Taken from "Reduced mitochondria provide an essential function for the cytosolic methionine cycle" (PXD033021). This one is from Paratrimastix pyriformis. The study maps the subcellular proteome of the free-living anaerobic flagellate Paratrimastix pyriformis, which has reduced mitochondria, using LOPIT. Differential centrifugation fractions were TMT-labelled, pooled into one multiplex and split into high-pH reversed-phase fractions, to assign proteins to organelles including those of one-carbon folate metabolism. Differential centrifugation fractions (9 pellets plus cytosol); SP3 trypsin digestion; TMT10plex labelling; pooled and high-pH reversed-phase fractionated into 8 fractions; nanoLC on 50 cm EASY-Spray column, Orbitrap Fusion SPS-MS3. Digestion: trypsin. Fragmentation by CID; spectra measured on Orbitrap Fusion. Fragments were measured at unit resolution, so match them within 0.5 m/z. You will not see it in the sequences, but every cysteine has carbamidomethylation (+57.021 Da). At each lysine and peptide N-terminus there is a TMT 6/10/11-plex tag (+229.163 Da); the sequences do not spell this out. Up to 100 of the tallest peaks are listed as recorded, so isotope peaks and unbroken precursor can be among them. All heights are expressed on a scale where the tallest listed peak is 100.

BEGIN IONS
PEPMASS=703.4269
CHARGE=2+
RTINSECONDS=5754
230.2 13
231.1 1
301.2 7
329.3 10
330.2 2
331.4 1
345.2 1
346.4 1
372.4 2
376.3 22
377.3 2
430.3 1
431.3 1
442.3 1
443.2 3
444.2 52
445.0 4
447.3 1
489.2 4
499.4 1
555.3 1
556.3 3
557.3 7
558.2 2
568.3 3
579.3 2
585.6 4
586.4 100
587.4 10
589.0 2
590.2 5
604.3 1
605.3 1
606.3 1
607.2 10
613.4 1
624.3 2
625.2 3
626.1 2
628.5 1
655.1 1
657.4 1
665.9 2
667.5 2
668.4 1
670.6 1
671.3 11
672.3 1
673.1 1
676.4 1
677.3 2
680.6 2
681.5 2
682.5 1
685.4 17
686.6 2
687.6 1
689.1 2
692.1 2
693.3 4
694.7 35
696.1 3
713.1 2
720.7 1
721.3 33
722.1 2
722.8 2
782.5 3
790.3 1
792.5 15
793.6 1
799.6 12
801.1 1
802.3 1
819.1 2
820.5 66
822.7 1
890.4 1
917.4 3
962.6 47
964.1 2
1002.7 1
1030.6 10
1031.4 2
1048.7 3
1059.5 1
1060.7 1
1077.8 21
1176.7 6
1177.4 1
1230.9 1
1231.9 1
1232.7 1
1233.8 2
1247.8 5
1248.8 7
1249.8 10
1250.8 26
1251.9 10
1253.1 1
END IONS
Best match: VDYNVPLK (99%)
Modifications: only the fixed ones
Elemental formula: C60[13C]8H110N12[15N]2O17
Error: +0.7 ppm
Explained intensity: 68%
Backbone bonds with an ion: 7 of 7
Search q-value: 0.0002
Taxon: Paratrimastix pyriformis
Precursor neutral mass: 1404.839 Da
Order not fixed by the main ion series: none
Identified fragments:
376.3,y1
489.2,y2
586.4,y3
685.4,y4
799.6,y5
962.6,y6
329.3,b1
444.2,b2
607.2,b3
721.3,b4
820.5,b5
917.4,b6
1030.6,b7
568.3,y3-H2O
782.5,y5-NH3
301.2,a1
579.3,a3
693.3,a4
792.5,a5
694.7,precursor-H2O++
377.3,y1 M+1
587.4,y3 M+1
686.6,y4 M+1
722.1,b4 M+1
1031.4,b7 M+1